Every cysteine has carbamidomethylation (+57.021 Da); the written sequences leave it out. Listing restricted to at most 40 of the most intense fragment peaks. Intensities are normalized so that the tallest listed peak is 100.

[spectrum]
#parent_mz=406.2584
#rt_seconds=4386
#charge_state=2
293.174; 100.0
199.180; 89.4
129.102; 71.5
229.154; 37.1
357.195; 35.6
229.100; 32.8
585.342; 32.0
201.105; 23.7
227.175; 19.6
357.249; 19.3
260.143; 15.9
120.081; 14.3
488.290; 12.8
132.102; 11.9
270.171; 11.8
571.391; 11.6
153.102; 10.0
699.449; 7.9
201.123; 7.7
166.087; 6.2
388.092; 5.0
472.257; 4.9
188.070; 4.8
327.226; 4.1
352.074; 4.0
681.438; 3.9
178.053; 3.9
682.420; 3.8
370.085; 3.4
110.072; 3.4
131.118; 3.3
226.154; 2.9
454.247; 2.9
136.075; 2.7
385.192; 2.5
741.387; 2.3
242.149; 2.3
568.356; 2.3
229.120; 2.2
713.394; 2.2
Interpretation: LLPMKPL
Chance of being right: 0.98
PTMs: none
Formula: C39H70N8O8S
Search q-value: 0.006
Residues whose order the peaks leave open: none
Identified fragments:
y1: 132.102
a2: 199.180
int. PM-28: 201.105
int. KP: 226.154
b2: 227.175
int. PM: 229.100
y2: 229.154
int. MK: 260.143
y5^2: 293.174
int. PMK: 357.195
y3: 357.249
int. PMKP: 454.247
y4: 488.290
y5: 585.342

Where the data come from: Taxon: Homo sapiens. The sample: material: prefrontal cortex, sarkosyl-insoluble filament extract; clinical group: FTLD-TDP type C; extract: sarkosyl-insoluble, chymotrypsin digest; fraction: 1. Digested with chymotrypsin. Instrument and fragmentation method: Q Exactive Plus, HCD.